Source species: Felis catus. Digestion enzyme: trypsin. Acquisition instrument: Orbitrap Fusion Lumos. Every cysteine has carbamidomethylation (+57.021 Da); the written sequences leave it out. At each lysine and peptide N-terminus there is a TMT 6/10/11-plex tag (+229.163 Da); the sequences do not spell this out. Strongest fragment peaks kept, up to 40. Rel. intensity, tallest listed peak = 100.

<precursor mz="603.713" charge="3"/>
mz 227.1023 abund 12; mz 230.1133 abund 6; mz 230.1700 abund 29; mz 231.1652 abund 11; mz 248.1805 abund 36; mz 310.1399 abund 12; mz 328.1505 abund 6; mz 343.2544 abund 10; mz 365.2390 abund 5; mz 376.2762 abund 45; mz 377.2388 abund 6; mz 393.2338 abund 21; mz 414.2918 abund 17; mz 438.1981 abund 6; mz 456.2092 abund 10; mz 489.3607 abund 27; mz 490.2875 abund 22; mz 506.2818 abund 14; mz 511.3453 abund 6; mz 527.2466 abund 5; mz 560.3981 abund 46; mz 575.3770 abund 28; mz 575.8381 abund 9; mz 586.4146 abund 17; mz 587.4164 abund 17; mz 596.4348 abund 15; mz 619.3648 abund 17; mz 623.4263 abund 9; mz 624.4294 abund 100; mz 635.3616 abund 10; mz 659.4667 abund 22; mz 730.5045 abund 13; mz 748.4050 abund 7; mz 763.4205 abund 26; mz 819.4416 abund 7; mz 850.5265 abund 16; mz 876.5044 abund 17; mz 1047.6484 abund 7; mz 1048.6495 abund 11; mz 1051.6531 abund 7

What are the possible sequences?
LAPIPETQAVAIK
Estimated confidence: almost certain

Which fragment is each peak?
624.4294 is b_4, 560.3981 is y_3, 376.2762 is y_1, 230.1700 is cleaved tag, 489.3607 is y_2, 659.4667 is y_4, 414.2918 is b_2, 850.5265 is b_6, 596.4348 is a_4, 730.5045 is y_5, 310.1399 is int(PET-H2O), 227.1023 is int(PE), 456.2092 is int(PETQ), 343.2544 is b_1, 328.1505 is int(PET), 511.3453 is b_3, 230.1133 is int(TQ), 527.2466 is int(PETQA)

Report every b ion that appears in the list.
b1, b2, b3, b4 and b6.

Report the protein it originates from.
Podocalyxin (PODXL, A0ABI7WQR9), residues 419 to 431.

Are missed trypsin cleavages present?
The peptide contains none.